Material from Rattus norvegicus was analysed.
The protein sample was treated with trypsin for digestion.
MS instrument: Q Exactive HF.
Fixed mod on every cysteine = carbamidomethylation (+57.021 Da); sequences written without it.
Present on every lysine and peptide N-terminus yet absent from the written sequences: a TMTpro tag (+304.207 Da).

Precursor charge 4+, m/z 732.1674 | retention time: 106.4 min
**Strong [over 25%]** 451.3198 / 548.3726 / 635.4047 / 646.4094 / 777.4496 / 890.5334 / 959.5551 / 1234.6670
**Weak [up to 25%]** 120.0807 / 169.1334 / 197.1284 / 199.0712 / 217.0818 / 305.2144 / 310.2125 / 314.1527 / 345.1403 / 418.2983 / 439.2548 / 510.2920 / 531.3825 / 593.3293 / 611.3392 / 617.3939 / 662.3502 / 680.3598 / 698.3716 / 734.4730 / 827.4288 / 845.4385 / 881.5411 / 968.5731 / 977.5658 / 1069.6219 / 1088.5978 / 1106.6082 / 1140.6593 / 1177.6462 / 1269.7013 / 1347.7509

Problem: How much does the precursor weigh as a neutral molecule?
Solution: 2924.640 Da, the result of (m/z minus 1.00728) times 4.

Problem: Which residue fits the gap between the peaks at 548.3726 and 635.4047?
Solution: It works out to 87.0321, which fits serine (S) (residue mass 87.0320).

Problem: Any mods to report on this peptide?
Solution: No reportable modification.

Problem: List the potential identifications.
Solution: LIDMLSEAGLPVIEATSFVSPK (almost certain)

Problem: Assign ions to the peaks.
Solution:
548.3726  y(2)
777.4496  b(4)
646.4094  b(3)
635.4047  y(3)
890.5334  b(5)
959.5551  b(6)-H2O
1234.6670  b(9)
451.3198  y(1)
977.5658  b(6)
734.4730  y(4)
1088.5978  b(7)-H2O
1347.7509  b(10)
120.0807  immonium F
197.1284  int(PV)
439.2548  int(PVIE)
1177.6462  b(8)
169.1334  int(PV-CO)
1106.6082  b(7)
310.2125  int(LPV)
968.5731  y(6)
881.5411  y(5)
531.3825  b(2)
510.2920  int(PVIEA)
1069.6219  y(7)
217.0818  int(SE)
418.2983  b(1)
199.0712  int(SE-H2O)
611.3392  int(PVIEAT)
1140.6593  y(8)
345.1403  int(SEAG)
305.2144  intact tag
1269.7013  y(9)
617.3939  y(3)-H2O

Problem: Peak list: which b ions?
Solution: b1, b2, b3, b4, b5, b6, b7, b8, b9 and b10.

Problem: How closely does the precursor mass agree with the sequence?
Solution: Error in ppm: -0.8 (calculated m/z 732.1680).

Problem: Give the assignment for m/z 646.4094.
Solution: The peak at m/z 646.4094 comes from b(3), that is, the first 3 residues (LID), charge 1+.

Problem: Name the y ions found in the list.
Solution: y1, y2, y3, y4, y5, y6, y7, y8 and y9.